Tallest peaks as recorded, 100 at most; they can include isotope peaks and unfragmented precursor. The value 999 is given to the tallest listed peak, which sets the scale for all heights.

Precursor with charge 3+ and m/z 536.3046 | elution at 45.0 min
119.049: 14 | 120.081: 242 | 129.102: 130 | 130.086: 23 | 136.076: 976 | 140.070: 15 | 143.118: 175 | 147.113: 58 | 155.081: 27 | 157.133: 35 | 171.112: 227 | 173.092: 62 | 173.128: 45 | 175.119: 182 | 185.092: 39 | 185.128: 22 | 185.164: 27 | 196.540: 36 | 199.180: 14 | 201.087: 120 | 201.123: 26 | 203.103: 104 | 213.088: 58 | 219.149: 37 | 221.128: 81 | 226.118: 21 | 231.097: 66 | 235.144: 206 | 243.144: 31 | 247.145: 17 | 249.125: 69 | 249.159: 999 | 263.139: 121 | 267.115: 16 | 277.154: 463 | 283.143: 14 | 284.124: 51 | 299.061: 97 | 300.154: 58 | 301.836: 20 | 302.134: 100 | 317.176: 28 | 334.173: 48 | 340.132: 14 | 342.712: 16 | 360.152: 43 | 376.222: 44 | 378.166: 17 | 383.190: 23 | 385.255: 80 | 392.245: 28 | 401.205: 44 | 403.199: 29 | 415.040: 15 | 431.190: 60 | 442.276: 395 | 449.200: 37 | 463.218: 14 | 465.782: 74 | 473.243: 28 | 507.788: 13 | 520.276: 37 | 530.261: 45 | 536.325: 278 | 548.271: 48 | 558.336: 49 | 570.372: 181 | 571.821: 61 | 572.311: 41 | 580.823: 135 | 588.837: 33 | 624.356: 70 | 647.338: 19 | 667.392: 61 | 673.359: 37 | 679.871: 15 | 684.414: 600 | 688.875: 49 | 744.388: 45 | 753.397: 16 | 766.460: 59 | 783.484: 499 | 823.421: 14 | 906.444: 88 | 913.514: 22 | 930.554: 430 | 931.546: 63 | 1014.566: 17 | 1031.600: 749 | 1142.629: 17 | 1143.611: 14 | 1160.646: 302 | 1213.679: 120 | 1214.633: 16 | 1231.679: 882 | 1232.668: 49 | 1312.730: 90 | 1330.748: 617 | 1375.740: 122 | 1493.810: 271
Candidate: IYVAETFVNKGPIR (99%)
Chemical formula: C75H119N19O20
Share of listed intensity explained: 84%
Source protein: Mitochondrial large ribosomal subunit (SMACR_07637, A0A8S8ZSZ2)
Position in protein: 432-445
Organism: Sordaria macrospora
Peak annotations:
  120.081 immonium F
  136.076 immonium Y
  143.118 int. VA-CO
  155.081 int. GP
  171.112 int. VA
  173.092 int. AE-CO
  175.119 y1
  201.087 int. AE
  203.103 int. ET-CO
  213.088 int. ET-H2O
  219.149 int. FV-CO
  221.128 int. TF-CO
  231.097 int. ET
  235.144 int. YV-CO
  243.144 int. NK
  247.145 int. FV
  249.125 int. TF
  249.159 a2
  263.139 int. YV
  277.154 b2
  284.124 int. AET-H2O
  300.154 int. VAE
  302.134 int. AET
  334.173 int. YVA
  342.712 y6++
  360.152 int. ETF-H2O
  376.222 b3
  378.166 int. ETF
  385.255 y3
  392.245 y7++
  401.205 int. VAET
  442.276 y4
  449.200 int. AETF
  463.218 int. YVAE
  465.782 y8++
  507.788 y9-NH3++
  570.372 y5
  571.821 y10-H2O++
  572.311 y10-NH3++
  580.823 y10++
  667.392 y6-NH3
  684.414 y6
  766.460 y7-NH3
  783.484 y7
  930.554 y8
  1014.566 y9-NH3
  1031.600 y9
  1142.629 y10-H2O
  1143.611 y10-NH3
  1160.646 y10
  1213.679 y11-H2O
  1231.679 y11
  1312.730 y12-H2O
  1330.748 y12
  1493.810 y13

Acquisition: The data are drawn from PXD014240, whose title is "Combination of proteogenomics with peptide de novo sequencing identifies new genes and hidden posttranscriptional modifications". The biological material was derived from Sordaria macrospora. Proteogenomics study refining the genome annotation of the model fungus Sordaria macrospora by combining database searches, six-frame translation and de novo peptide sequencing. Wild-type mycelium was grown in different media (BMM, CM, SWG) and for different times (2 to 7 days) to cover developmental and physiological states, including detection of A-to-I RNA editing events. Sample details: strain: R19027 (wild type); genotype: wild type; genome: PRJNA391581; material: mycelium; time: 7 days; medium: BMM liquid medium; method: trypsin digestion, pH 8. Proteins were digested with trypsin.